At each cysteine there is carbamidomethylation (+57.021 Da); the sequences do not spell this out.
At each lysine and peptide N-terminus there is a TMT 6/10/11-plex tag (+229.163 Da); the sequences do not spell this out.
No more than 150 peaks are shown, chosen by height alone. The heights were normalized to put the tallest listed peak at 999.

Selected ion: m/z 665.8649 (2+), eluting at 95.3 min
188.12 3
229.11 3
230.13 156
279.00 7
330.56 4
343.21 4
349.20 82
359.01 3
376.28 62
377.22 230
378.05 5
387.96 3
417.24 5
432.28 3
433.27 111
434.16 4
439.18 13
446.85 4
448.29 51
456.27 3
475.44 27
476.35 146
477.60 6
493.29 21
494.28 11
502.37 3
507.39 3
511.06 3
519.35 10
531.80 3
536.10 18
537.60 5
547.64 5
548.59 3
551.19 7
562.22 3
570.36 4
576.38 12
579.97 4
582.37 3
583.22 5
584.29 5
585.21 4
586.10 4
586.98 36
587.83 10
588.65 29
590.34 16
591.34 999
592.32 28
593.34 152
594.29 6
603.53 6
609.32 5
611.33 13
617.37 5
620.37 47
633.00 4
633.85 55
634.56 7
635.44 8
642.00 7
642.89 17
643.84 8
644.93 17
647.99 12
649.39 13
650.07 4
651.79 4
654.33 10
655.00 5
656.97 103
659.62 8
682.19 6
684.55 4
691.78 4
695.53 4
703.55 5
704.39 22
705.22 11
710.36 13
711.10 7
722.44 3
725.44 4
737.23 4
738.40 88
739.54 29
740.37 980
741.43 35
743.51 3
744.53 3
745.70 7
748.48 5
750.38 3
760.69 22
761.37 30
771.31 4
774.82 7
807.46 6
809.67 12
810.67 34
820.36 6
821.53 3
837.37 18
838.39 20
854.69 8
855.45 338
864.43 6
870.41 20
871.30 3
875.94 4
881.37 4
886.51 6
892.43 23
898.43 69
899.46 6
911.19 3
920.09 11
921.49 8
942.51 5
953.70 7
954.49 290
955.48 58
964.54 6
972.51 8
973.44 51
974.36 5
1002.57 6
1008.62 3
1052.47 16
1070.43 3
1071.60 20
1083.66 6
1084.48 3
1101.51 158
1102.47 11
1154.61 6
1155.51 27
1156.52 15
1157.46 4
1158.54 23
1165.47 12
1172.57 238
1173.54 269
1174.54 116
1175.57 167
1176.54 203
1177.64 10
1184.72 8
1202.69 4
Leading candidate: FVDFCGK, firm
Modified residues: only the fixed ones
Formula: C56[13C]8H97N11[15N]2O15S
Matched intensity: 61%
Bonds covered: 6 of 6
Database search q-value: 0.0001
Order not shown by the fragments: none
Interpreted peaks: 349.20 [a1]; 376.28 [y1]; 377.22 [b1]; 378.05 [b1 isotope]; 433.27 [y2]; 434.16 [y2 isotope]; 448.29 [a2]; 476.35 [b2]; 591.34 [b3]; 592.32 [b3 isotope]; 593.34 [y3]; 594.29 [y3 isotope]; 656.97 [precursor-H2O 2+]; 738.40 [b4]; 739.54 [b4 isotope]; 740.37 [y4]; 741.43 [y4 isotope]; 838.39 [y5-NH3]; 855.45 [y5]; 898.43 [b5]; 899.46 [b5 isotope]; 954.49 [y6]; 955.48 [b6]

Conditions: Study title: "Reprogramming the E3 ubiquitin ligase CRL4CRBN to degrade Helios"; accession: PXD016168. Sample from Homo sapiens. Recorded for this sample: run type: fraction series; strain: Jurkat; material: cells; health: T-cell acute lymphoblastic leukemia cell line; time: 4 hours; tmt channels: vehicle (DMSO) x3, ALV1 1 µM, ALV2 1 µM; fraction: 6. Proteins were subjected to digestion with trypsin. Fragmentation: CID; instrument: Orbitrap Fusion Lumos. Fragments were measured at unit resolution, so match them within 0.5 m/z.